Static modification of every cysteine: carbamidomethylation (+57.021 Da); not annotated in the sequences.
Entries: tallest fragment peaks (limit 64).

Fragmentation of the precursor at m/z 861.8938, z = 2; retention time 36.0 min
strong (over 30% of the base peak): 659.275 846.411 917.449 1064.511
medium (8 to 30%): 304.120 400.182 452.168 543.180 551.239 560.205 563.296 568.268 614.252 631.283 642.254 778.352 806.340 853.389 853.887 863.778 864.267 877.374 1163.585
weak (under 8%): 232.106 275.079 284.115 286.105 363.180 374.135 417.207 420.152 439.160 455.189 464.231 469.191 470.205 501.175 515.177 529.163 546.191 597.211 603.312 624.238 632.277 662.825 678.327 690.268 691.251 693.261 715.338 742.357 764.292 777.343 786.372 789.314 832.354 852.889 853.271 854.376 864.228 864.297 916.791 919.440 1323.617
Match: LGDNCVFAPADVTSEK
Confidence: 0.99
Modified residues: only the fixed ones
Elemental formula: C73H115N19O27S
Mass error: -11.6 ppm
Explained intensity: 68%
Bonds covered: 9 of 15
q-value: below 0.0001
Residues the ladder does not order: L1-N4, P9-A10, S14-K16
Fragment assignments:
* 275.08 = internal-NC
* 363.18 = y(3)
* 400.18 = b(4)
* 464.23 = y(4)
* 543.18 = b(5)-NH3
* 560.21 = b(5)
* 563.30 = y(5)
* 631.28 = a(6)
* 642.25 = b(6)-NH3
* 659.28 = b(6)
* 678.33 = y(6)
* 778.35 = a(7)
* 789.31 = b(7)-NH3
* 806.34 = b(7)
* 846.41 = y(8)
* 852.89 = precursor-H2O++
* 853.39 = precursor-NH3++
* 853.89 = precursor-NH3++ isotope
* 877.37 = b(8)
* 917.45 = y(9)
* 1064.51 = y(10)
* 1163.59 = y(11)
* 1323.62 = y(12)

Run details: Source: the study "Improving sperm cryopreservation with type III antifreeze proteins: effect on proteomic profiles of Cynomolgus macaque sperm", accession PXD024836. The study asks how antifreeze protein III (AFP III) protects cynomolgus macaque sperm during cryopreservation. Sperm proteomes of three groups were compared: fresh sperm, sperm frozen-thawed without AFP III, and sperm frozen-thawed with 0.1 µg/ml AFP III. The peptides come from proteins digested with trypsin. Measurements were performed with timsTOF Pro as the instrument.